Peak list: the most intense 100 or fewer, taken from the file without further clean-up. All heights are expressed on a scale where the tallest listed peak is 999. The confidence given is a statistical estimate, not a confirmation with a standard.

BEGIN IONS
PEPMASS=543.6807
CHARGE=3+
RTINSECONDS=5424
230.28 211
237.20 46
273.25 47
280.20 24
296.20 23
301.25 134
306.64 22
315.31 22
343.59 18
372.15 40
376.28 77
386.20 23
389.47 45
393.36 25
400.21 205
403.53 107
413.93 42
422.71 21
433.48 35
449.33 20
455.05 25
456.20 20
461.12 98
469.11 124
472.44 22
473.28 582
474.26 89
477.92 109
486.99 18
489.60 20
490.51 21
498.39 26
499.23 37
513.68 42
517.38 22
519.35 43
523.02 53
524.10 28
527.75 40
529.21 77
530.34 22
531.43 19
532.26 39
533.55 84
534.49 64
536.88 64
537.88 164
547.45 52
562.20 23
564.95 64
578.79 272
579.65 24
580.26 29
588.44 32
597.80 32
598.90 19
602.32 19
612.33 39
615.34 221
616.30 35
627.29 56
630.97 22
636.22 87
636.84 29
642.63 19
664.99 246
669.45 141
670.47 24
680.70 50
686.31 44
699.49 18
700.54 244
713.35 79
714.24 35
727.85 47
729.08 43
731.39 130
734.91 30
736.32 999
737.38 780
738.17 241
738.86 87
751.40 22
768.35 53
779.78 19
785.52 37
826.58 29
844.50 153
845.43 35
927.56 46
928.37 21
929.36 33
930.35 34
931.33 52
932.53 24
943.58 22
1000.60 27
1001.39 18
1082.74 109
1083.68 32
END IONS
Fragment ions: y1 +K(tmt) (376.28), y2 +P (473.28), y5 +VGR (785.52), y8 +PSI (1082.74), y9²⁺ +F (615.34), y10²⁺ +V (664.99), b1 +(tmt)-A (301.25), b2 +V (400.21), b5 +FPS (731.39), b6 +I (844.50), b7 +V (943.58), b8 +G (1000.60), b9²⁺ +R (578.79), y4-NH3 (669.45), a3 (519.35), prec-H2O³⁺ (537.88), y2 M+1 (474.26), y4-NH3 M+1 (670.47), b6 M+1 (845.43), y8 M+1 (1083.68)
Possible sequences:
- (tmt)-AVFPSIVGRPK(tmt) 99%
Formula: C71[13C]8H131N17[15N]2O17; Theoretical neutral mass: 1628.0179 Da; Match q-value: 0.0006; Species: Paratrimastix pyriformis; Residues the ladder does not order: P4-S5

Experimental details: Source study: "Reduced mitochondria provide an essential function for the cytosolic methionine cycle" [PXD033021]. The sample comes from Paratrimastix pyriformis. Sample details: material: cells; tmt channels: differential centrifugation subcellular fractions (LOPIT). Enzymatic digestion was performed using trypsin. The instrument was Orbitrap Fusion, and the fragmentation method was CID. The fragment scans are low resolution (about ±0.5 m/z).